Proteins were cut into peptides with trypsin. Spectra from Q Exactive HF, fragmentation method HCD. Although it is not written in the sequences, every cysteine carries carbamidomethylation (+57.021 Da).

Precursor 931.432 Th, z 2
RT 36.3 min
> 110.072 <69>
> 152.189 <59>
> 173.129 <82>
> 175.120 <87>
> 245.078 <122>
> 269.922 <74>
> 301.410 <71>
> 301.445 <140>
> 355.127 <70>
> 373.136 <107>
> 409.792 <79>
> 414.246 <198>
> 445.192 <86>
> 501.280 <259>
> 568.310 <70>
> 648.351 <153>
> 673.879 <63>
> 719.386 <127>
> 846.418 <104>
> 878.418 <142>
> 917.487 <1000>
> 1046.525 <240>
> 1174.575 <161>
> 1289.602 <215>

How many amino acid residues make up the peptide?
17 residues.

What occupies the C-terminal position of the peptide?
Arginine (R).

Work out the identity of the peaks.
y1 (175.12), y4 (414.25), y5 (501.28), y6 (648.35), y7 (719.39), y9 (917.49), y10 (1046.53), y11 (1174.58), y12 (1289.60), b4 (445.19), a2 (173.13), int. DE (245.08), int. DEQ-H2O (355.13), int. DEQ (373.14)

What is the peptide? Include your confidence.
SIDEQDQEPTAFSPAAR (almost certain, 99%)

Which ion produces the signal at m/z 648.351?
Ion y6 is the peak at m/z 648.351: the last 6 residues (FSPAAR), charge 1+.

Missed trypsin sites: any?
No.

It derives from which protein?
Lysosomal alpha-glucosidase isoform X1 (gaa2, A0A8M3AXU8), residues 708 to 724.